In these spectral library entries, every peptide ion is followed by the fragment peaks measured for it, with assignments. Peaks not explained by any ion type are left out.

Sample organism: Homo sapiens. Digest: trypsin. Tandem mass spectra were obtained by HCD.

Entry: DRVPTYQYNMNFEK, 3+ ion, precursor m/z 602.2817
147.11 | 36 = y1
276.15 | 34 = y2
371.20 | 25 = b3
423.23 | 56 = y3
541.32 | 23 = a5
551.29 | 56 = b5-H2O
569.31 | 100 = b5
668.31 | 29 = y5
732.37 | 73 = b6
860.43 | 63 = b7
945.42 | 63 = y7
1073.48 | 23 = y8
Estimated confidence: 99%

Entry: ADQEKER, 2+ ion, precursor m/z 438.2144
175.12 | 55 = y1
304.16 | 31 = y2
336.18 | 66 = y5-H2O²⁺
336.67 | 92 = y5-NH3²⁺
432.26 | 75 = y3
561.30 | 100 = y4
672.33 | 46 = y5-NH3
689.37 | 70 = y5
Estimated confidence: 98%

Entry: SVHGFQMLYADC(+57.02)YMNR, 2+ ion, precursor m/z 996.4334
110.07 | 100 = H immonium
120.08 | 9 = F immonium
133.04 | 8 = C(cam) immonium
159.11 | 13 = a2
175.12 | 22 = y1
195.09 | 38 = int HG
306.16 | 42 = b3-H2O
324.17 | 43 = b3
342.16 | 13 = int HGF
381.19 | 32 = b4
470.21 | 12 = int HGFQ
500.26 | 17 = a5
528.26 | 15 = b5
656.32 | 18 = b6
743.30 | 44 = y5
787.36 | 19 = b7
858.33 | 19 = y6
903.39 | 38 = y14²⁺
903.89 | 47 = y14²⁺ 13C
929.36 | 26 = y7
1092.43 | 43 = y8
1205.51 | 31 = y9
1336.55 | 36 = y10
1447.59 | 12 = y11-NH3
1464.60 | 34 = y11
1611.67 | 26 = y12
1668.69 | 60 = y13
Estimated confidence: 99%